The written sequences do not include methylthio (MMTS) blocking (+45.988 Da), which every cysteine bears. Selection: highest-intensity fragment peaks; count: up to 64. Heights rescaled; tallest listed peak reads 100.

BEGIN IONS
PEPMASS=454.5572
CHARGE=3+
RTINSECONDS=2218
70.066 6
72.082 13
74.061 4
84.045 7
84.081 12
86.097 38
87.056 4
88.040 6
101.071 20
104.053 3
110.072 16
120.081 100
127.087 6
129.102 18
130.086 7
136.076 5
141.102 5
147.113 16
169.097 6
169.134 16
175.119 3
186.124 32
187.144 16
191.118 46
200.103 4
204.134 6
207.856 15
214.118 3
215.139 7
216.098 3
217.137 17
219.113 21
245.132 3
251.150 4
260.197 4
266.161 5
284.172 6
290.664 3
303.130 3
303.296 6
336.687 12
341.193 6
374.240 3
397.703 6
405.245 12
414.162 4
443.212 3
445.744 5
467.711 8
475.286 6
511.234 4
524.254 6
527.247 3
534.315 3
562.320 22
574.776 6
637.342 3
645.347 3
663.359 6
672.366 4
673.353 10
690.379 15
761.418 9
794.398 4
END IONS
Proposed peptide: NVTLCGHLHHGK
Posterior probability: 99%
Modified residues: only the fixed ones | Calculated monoisotopic mass: 1360.6492 Da | Explained intensity: 29% | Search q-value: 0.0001 | From protein: 116 kDa U5 small nuclear ribonucleoprotein component (Eftud2, O08810) | Taxon: Mus musculus | Order not shown by the fragments: N1-V2, C5-H9
Peaks accounted for:
- 147.113: y1 +K
- 74.061: y1++
- 204.134: y2 +G
- 341.193: y3 +H
- 467.711: y8++
- 524.254: y9++ +L
- 574.776: y10++ +T
- 214.118: b2 +NV
- 511.234: b9++
- 129.102: y1-H2O
- 130.086: y1-NH3
- 87.056: a1
- 186.124: a2
- 72.082: imm. V
- 84.081: imm. K-NH3
- 86.097: imm. L/I
- 110.072: imm. H
Likely also present: FAQSTNLK (2+, m/z 454.75): b2 219.113, y2 260.197, y3 374.240, y4 475.286, y5 562.320, y6 690.379, y7 761.418

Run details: Taxon: Mus musculus. Conditions of this sample: strain: TSGFP trophoblast stem cell line; material: trophoblast stem cells; genotype: Tbl1x-3xFlag overexpression; treatment: PD0325901; dose: 3 µM; extract: anti-FLAG co-immunoprecipitation of nuclear extract, on-bead digest; method: Q Exactive HF. Proteolytic enzyme: trypsin. Dissociation method: HCD.